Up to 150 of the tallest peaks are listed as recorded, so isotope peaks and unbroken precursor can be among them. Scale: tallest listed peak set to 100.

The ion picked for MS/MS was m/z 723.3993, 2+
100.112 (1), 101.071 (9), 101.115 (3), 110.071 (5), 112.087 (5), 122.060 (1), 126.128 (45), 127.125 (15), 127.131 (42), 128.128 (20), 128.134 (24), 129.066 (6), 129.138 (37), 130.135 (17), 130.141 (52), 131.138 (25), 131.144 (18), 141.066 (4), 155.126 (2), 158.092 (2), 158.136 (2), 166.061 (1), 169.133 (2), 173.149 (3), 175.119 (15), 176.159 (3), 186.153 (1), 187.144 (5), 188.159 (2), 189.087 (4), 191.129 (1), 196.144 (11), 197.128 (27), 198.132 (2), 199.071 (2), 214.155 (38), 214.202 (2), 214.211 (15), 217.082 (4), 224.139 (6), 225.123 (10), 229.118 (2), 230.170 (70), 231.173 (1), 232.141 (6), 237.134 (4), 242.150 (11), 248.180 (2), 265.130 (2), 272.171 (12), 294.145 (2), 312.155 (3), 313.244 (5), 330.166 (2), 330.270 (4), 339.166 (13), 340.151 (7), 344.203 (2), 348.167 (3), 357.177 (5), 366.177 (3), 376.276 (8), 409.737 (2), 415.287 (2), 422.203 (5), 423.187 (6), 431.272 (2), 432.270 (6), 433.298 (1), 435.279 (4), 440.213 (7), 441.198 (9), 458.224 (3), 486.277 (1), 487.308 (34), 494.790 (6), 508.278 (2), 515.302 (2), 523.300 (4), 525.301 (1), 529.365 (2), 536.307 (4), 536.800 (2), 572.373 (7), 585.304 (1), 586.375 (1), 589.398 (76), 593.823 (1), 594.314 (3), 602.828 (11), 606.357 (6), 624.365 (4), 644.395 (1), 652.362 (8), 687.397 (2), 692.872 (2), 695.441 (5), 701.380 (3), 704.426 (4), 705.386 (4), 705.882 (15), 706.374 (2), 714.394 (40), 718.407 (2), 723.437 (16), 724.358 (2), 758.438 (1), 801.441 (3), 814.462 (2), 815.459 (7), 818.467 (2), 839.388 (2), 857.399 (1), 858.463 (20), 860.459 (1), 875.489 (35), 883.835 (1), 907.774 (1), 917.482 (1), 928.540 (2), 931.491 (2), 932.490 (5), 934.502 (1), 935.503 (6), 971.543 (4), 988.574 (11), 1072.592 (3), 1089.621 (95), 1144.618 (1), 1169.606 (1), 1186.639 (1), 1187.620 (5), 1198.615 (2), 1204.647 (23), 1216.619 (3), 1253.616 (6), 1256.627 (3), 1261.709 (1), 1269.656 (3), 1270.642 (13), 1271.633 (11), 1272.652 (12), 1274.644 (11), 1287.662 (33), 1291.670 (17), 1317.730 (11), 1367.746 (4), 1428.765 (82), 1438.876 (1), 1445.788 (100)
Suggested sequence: QLDTLGNDK(+229.16)GR (very strong, 99%)
PTMs: a TMT 6/10/11-plex tag on K9; Elemental formula: C57[13C]4H105N18[15N]O21; Calculated mass: 1444.7837 Da; Precursor mass error: +0.2 ppm; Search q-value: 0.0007; Protein match: Keratin, type II cytoskeletal 4 (KRT4, P19013); Residues: 198-208; Species: Homo sapiens; Precursor neutral mass: 1444.784 Da
Peak identities:
101.071 a1
112.087 R-NH3 immonium
126.128 tag reporter
127.125 tag reporter
127.131 tag reporter
128.128 tag reporter
128.134 tag reporter
129.138 tag reporter
130.135 tag reporter
130.141 tag reporter
131.138 tag reporter
131.144 tag reporter
158.092 y1-NH3
175.119 y1
189.087 int. DT-CO
199.071 int. DT-H2O
214.155 a2
217.082 int. DT
224.139 b2-H2O
225.123 b2-NH3
229.118 int. LD
230.170 intact tag
231.173 intact tag M+1
232.141 y2
242.150 b2
312.155 int. LDT-H2O
330.166 int. LDT
339.166 b3-H2O
340.151 b3-NH3
357.177 b3
409.737 y5²⁺
415.287 int. K(+229.16)G
440.213 b4-H2O
441.198 b4-NH3
458.224 b4
486.277 y7-NH3²⁺
494.790 y7²⁺
536.307 y8-H2O²⁺
536.800 y8-NH3²⁺
572.373 y3-NH3
589.398 y3
593.823 y9-H2O²⁺
594.314 y9-NH3²⁺
602.828 y9²⁺
687.397 y4-NH3
704.426 y4
714.394 prec-H2O²⁺
801.441 y5-NH3
818.467 y5
839.388 b8-H2O
857.399 b8
858.463 y6-NH3
875.489 y6
971.543 y7-NH3
988.574 y7
1072.592 y8-NH3
1089.621 y8
1186.639 y9-H2O
1187.620 y9-NH3
1204.647 y9
1317.730 y10
1445.788 prec

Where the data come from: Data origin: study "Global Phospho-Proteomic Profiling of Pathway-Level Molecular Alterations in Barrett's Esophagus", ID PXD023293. Biological source: Homo sapiens. Sample details: material: esophageal biopsy; multiplexed: Barrett's esophagus, paired adjacent normal and non-Barrett's control biopsies. The digestion used trypsin. Spectra from Q Exactive HF-X. The peak lists were processed by MaxQuant, which moves fragments of known charge to their 1+ m/z.